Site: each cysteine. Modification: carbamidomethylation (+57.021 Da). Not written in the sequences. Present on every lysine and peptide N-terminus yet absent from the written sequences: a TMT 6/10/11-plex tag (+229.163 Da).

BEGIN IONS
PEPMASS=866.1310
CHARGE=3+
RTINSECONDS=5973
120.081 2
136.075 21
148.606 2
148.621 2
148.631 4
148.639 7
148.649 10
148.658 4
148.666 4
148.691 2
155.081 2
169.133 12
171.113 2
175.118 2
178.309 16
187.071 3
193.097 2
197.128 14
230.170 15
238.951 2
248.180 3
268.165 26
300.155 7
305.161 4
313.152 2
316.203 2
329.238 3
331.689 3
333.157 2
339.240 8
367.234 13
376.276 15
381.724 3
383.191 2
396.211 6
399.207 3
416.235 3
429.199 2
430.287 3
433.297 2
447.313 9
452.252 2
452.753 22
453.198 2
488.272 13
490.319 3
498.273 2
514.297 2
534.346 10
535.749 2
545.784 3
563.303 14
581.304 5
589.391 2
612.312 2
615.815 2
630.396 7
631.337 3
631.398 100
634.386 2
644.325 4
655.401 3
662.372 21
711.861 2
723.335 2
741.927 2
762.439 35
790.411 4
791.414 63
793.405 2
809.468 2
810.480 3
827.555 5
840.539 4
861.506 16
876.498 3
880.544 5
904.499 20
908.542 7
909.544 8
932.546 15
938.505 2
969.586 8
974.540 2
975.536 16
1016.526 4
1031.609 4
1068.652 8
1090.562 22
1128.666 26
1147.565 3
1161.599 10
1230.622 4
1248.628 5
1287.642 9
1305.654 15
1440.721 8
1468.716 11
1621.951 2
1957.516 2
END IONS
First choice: DAFVELADASGYPVAVMPSAK
Confidence: 99%
PTMs: only the fixed ones
Chemical formula: C112[13C]8H188N24[15N]2O35S
Calculated mass: 2595.3660 Da
Precursor mass error: +2.0 ppm
Intensity explained: 70%
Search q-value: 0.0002
Observed mass: 2595.371 Da
What each peak is: 120.081 imm. F; 136.075 imm. Y; 169.133 PV-CO internal; 171.113 VA internal; 187.071 AD internal; 197.128 PV internal; 230.170 intact tag; 268.165 PVA internal; 300.155 LAD internal; 316.203 y4++; 367.234 PVAV internal; 376.276 y1; 381.724 y5++; 399.207 AVMP internal; 416.235 b2; 429.199 ELAD internal; 430.287 y2-NH3; 447.313 y2; 498.273 PVAVM internal; 534.346 y3; 563.303 b3; 631.398 y4; 662.372 b4; 762.439 y5; 791.414 b5; 861.506 y6; 876.498 a6; 904.499 b6; 932.546 y7; 975.536 b7; 1031.609 y8; 1090.562 b8; 1128.666 y9; 1161.599 b9; 1230.622 b10-H2O; 1248.628 b10; 1287.642 b11-H2O; 1305.654 b11; 1440.721 a12; 1468.716 b12

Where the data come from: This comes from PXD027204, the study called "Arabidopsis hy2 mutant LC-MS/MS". Origin (species): Arabidopsis thaliana. Sample conditions: strain: Col-4; material: seedlings; genotype: wild type; medium: half-strength Murashige and Skoog, 1% sucrose, agar; fraction: 5. Cleavage enzyme: trypsin. The peptide ions were fragmented by HCD; the mass spectrometer was Orbitrap Fusion Lumos.